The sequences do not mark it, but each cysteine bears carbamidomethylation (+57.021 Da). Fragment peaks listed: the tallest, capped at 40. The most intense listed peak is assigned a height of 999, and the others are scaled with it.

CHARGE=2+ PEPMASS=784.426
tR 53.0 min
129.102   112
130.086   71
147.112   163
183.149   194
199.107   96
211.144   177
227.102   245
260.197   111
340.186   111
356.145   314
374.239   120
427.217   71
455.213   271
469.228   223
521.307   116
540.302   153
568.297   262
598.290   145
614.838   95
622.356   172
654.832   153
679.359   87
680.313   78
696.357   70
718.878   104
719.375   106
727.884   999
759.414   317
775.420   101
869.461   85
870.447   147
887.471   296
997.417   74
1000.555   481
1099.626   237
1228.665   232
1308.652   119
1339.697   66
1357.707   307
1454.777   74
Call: LPEEVIQHTFNLK - very high
Elemental formula: C72H114N18O21
Calculated mass: 1566.8406 Da
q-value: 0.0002
Observed mass: 1566.837 Da
Peptide ends: one end was not made by the enzyme
Matched peaks: y12(2+) (727.884) | y8 (1000.555) | y6 (759.414) | internal PEE (356.145) | y11 (1357.707) | y7 (887.471) | internal PEEV (455.213) | b5 (568.297) | internal PE (227.102) | y9 (1099.626) | y10 (1228.665) | b4 (469.228) | a2 (183.149) | b2 (211.144) | y5 (622.356) | y1 (147.112) | b11(2+) (654.832) | a5 (540.302) | y7-17 (870.447) | y3 (374.239) | b11 (1308.652) | y4 (521.307) | y1-18 (129.102) | y2 (260.197) | b3 (340.186) | y12-17(2+) (719.375) | y12-18(2+) (718.878) | precursor-18(2+) (775.420) | internal PE-28 (199.107) | y10(2+) (614.838) | y11(2+) (679.359) | y7-18 (869.461) | y1-17 (130.086) | internal PEEVIQ (696.357) | y11-18 (1339.697)

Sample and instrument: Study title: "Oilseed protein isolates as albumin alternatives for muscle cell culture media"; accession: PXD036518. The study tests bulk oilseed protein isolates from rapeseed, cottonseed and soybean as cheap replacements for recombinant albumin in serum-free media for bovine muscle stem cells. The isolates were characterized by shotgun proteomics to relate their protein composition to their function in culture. Sample details: organism: Glycine max; material: soybean protein isolate; extract: alkaline extraction, acid precipitation, soluble at pH 7.2, ultrafiltration 3 kDa. Digestion: trypsin. Acquired on Orbitrap Exploris 480 with HCD.